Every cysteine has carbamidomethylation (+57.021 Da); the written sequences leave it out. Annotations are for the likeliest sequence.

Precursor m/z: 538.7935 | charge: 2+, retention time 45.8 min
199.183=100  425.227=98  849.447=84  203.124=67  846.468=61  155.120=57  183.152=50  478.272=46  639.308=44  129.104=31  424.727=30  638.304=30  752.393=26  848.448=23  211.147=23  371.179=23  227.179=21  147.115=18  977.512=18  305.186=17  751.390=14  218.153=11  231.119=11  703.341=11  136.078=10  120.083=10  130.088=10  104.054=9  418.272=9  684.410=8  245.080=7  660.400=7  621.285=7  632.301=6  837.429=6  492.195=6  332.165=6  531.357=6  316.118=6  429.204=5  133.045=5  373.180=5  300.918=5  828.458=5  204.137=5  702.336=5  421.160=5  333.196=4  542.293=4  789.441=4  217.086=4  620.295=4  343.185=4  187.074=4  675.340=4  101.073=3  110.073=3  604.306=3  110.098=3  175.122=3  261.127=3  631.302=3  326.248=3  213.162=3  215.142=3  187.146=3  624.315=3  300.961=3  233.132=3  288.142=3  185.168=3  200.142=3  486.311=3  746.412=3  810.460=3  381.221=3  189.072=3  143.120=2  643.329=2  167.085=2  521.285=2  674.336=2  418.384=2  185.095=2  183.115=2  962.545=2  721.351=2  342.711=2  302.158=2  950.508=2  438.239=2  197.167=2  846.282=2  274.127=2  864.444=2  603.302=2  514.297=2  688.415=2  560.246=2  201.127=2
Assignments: 147.115 [y1 +K]; 204.137 [y2 +G]; 305.186 [y3 +T]; 418.272 [y4 +L]; 531.357 [y5 +L]; 660.400 [y6 +E]; 789.441 [y7 +E]; 846.468 [y8 +G]; 977.512 [y9 +M]; 231.119 [b2 +VM]; 288.142 [b3 +G]; 129.104 [y1-H2O]; 130.088 [y1-NH3]; 828.458 [y8-H2O]; 203.124 [a2]; 316.118 [int GEE]; 429.204 [int GEEL]; 104.054 [Imm-M]
Call: VMGEELLTGK
Reliability: almost certain
Modified residues: none
Monoisotopic mass: 1075.5583 Da
Error: +13.1 ppm
Explained intensity: 24%
Cleavages seen: 9 of 9
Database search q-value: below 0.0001
Precursor neutral mass: 1075.572 Da
Order taken from the database: none
Probably mixed in: IIPLCPYAK (2+, m/z 537.81): 218.153 [y2]; 227.179 [b2]; 381.221 [y3]; 478.272 [y4]; 638.304 [y5]; 751.390 [y6]; 848.448 [y7]

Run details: Sample details: material: bacterial cells; medium: meat simulation medium; time: exponential growth phase. Digestion of the proteins employed trypsin. MS/MS on Q Exactive HF-X, fragmentation by HCD.